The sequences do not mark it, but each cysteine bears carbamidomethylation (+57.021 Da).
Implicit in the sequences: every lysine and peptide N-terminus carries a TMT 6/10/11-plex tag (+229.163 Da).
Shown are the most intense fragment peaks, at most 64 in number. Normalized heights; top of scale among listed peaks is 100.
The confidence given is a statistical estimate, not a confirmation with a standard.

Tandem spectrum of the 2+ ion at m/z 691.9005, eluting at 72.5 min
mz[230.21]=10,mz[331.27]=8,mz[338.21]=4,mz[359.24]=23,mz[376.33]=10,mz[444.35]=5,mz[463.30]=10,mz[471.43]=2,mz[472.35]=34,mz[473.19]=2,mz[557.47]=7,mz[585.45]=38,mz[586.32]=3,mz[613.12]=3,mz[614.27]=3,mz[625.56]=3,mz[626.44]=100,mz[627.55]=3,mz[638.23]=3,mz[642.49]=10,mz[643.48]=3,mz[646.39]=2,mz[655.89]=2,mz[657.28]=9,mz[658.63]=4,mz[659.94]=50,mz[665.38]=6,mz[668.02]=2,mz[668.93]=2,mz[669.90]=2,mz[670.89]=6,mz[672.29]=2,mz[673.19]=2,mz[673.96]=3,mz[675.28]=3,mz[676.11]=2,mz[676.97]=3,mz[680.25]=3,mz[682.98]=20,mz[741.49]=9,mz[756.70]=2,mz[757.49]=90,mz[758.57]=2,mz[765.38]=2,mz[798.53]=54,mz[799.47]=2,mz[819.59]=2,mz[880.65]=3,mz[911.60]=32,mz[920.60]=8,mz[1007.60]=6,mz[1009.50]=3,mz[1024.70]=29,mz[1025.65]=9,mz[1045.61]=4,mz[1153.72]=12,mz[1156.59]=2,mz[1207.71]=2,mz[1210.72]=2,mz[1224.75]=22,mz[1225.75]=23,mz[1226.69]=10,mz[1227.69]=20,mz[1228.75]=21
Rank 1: ELIGDYSK (secure)
Mods: only the fixed ones | Error: +0.4 ppm | Share of listed intensity explained: 66% | Backbone bonds with an ion: 7 of 7 | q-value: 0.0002 | Protein match: M-phase inducer phosphatase 2 (CDC25B, P30305) | Protein positions: 391-398 | Species: Homo sapiens | Precursor neutral mass: 1381.786 Da | Residues whose order the peaks leave open: none
Peak labels: {"y1": 376.33, "y2": 463.30, "y3": 626.44, "y4": 741.49, "y5": 798.53, "y6": 911.60, "y7": 1024.70, "b1": 359.24, "b2": 472.35, "b3": 585.45, "b4": 642.49, "b5": 757.49, "b6": 920.60, "a1": 331.27, "a2": 444.35, "a3": 557.47, "parent-H2O++": 682.98, "b2 isotope": 473.19, "b3 isotope": 586.32, "y3 isotope": 627.55, "b4 isotope": 643.48, "b5 isotope": 758.57, "y5 isotope": 799.47, "y7 isotope": 1025.65}

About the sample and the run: The sample is from Homo sapiens. Conditions of this sample: run type: fraction series; strain: Jurkat; material: cells; health: T-cell acute lymphoblastic leukemia cell line; time: 4 hours; tmt channels: vehicle (DMSO) x3, ALV1 1 µM, ALV2 1 µM; fraction: 16. Protein cleavage by trypsin. Instrument: Orbitrap Fusion Lumos; fragmentation: CID. Fragments were measured at unit resolution, so match them within 0.5 m/z.